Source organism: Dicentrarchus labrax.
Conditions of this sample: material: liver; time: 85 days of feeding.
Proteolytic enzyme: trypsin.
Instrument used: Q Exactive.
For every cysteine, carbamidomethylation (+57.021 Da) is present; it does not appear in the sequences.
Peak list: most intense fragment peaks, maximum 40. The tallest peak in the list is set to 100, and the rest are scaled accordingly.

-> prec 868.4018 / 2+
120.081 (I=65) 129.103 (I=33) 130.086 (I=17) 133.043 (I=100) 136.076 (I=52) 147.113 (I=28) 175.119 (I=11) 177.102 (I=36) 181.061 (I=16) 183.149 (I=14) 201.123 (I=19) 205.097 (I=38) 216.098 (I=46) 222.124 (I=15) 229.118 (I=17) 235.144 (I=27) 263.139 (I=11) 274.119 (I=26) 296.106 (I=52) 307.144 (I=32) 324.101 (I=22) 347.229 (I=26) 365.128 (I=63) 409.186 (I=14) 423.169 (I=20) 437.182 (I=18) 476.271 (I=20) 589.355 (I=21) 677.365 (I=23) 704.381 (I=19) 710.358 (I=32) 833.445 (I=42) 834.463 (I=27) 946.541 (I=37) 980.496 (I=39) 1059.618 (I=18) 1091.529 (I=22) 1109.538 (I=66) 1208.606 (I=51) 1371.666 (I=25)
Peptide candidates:
1. GFCYVEFEDLESLK [0.99]
Modifications: only the fixed ones
Calculated monoisotopic mass: 1734.7811 Da
Mass error: +4.6 ppm
Share of listed intensity explained: 71%
Backbone bonds with an ion: 10 of 13
Order not fixed by the main ion series: G1-F2, F7-E8, S12-L13
Fragment annotation:
m/z 133.043: imm C(cam)
m/z 1109.538: y9
m/z 120.081: imm F
m/z 365.128: b3
m/z 136.076: imm Y
m/z 296.106: CY-CO internal
m/z 1208.606: y10
m/z 980.496: y8
m/z 205.097: b2
m/z 177.102: a2
m/z 129.103: y1-H2O
m/z 147.113: y1
m/z 235.144: YV-CO internal
m/z 347.229: y3
m/z 1371.666: y11
m/z 324.101: CY internal
m/z 1091.529: y9-H2O
m/z 589.355: y5
m/z 476.271: y4
m/z 423.169: CYV internal
m/z 201.123: SL internal
m/z 704.381: y6
m/z 229.118: VE internal
m/z 130.086: y1-NH3
m/z 263.139: YV internal